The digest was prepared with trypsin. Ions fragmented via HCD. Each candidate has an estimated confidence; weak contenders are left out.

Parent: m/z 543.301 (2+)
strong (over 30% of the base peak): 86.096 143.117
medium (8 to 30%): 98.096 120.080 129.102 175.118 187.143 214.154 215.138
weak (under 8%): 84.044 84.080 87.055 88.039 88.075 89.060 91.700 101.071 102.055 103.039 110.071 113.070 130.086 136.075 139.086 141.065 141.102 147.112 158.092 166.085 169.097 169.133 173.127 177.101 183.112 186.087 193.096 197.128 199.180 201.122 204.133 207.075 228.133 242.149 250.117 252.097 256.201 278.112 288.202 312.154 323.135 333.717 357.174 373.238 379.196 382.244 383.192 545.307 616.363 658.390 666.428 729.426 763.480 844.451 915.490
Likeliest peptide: [+57.0215]-LADALQELR 75%
Neutral mass: 1084.587 Da
Peak annotations: a_1+ 143.12, immonium L/I 86.10, a_2+ 214.15, y_1+ 175.12, immonium Q 101.07, b_2+ 242.15, y_2+ 288.20, y_7+ 844.45, y_6+ 729.43, immonium E-H2O 84.04, y_1-NH3+ 158.09, y_4+ 545.31, b_3+ 357.17, immonium E 102.06, y_8+ 915.49, y_5+ 658.39, immonium D 88.04